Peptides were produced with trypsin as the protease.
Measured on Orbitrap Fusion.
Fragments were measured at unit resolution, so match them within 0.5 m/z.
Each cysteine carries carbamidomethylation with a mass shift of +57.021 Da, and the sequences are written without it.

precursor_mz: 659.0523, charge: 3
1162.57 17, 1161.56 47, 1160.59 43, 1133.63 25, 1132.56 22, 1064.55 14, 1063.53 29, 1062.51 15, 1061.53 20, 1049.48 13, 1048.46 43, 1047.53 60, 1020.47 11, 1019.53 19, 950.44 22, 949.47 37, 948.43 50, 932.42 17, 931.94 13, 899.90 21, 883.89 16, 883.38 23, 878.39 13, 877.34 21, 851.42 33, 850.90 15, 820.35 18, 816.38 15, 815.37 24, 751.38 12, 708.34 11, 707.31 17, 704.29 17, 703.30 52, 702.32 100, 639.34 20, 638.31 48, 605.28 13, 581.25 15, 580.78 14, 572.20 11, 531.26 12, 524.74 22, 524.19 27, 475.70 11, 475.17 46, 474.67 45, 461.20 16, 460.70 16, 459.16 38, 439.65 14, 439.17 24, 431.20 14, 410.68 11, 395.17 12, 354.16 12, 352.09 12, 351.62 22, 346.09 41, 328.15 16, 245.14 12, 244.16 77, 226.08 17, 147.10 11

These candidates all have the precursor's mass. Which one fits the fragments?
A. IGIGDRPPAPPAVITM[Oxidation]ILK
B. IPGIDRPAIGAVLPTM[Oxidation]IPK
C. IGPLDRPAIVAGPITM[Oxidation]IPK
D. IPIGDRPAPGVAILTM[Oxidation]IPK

B.

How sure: very high, 98%
Labelled peaks:
147.10 → y1
226.08 → y2-H2O
244.16 → y2
351.62 → y6²⁺
410.68 → b8²⁺
531.26 → b11²⁺
581.25 → b12²⁺
605.28 → y5
702.32 → y6
703.30 → y6 13C
815.37 → y7
816.38 → y7 13C
820.35 → b8
883.38 → y17²⁺
931.94 → y18²⁺
1061.53 → b11
1062.51 → b11 13C
1160.59 → b12